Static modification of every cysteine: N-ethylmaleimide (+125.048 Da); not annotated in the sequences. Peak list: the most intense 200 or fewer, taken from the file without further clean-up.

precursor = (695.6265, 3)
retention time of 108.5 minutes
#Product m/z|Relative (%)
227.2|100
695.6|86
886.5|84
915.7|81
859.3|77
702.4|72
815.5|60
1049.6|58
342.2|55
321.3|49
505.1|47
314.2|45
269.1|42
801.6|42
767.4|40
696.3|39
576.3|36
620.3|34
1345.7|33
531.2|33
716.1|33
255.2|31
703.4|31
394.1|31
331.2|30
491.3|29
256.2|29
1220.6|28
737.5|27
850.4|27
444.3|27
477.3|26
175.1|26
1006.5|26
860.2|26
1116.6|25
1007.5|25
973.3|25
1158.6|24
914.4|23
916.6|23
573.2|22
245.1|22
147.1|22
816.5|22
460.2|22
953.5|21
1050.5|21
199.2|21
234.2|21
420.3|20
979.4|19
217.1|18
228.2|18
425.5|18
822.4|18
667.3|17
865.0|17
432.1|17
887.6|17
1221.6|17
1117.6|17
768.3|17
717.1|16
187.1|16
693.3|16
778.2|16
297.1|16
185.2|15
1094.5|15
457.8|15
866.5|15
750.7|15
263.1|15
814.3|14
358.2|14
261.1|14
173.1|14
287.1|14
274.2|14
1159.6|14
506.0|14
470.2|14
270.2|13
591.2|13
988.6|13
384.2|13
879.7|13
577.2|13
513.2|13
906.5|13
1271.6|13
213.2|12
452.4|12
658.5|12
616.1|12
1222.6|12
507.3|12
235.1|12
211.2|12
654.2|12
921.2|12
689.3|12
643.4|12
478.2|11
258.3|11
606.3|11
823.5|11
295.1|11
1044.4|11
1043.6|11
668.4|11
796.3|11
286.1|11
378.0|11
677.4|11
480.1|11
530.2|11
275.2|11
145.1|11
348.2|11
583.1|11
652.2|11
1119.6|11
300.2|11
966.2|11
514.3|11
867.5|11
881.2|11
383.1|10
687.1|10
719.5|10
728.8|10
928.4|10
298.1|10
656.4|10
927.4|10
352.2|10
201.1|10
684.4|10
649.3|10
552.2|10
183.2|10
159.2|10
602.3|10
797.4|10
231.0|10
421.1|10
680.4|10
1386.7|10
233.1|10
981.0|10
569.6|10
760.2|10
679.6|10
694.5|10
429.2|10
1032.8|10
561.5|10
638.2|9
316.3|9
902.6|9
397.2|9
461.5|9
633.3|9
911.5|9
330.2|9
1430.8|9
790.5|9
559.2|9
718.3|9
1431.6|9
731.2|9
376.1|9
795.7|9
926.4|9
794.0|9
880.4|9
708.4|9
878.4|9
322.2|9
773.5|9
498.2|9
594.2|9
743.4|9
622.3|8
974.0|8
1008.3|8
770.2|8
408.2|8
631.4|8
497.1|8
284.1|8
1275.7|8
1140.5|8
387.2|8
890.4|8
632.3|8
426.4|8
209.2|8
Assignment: GSEYDDFLDEFM(ox)EAVSSK
Certainty: 99%
PTMs: oxidation on M12 | Molecular formula: C90H129N19O36S | Theoretical neutral mass: 2083.8568 Da | Mass error: +0.4 ppm | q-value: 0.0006 | Taxon: Homo sapiens | Observed mass: 2083.858 Da
Annotation: b2 145.1 | y1 147.1 | y2 234.2 | b3 274.2 | y3 321.3 | y4 420.3 | y5 491.3 | b5 552.2 | y6 620.3 | b6 667.3 | y7 767.4 | y7 isotope 768.3 | b7 814.3 | y15(2+) 906.5 | y8 914.4 | b16(2+) 926.4 | b8 927.4 | y9 1043.6 | y10 1158.6 | y10 isotope 1159.6 | y11 1271.6

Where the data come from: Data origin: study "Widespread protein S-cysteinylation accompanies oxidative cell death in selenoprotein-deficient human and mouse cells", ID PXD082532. Species in the dataset: Homo sapiens and Mus musculus. Recorded for this sample: extract: in-gel tryptic digest. Protein digestion was performed with trypsin. Spectra were acquired by HCD fragmentation; the instrument was Orbitrap Fusion Lumos. Low-resolution MS/MS; allow 0.5 m/z on fragment masses.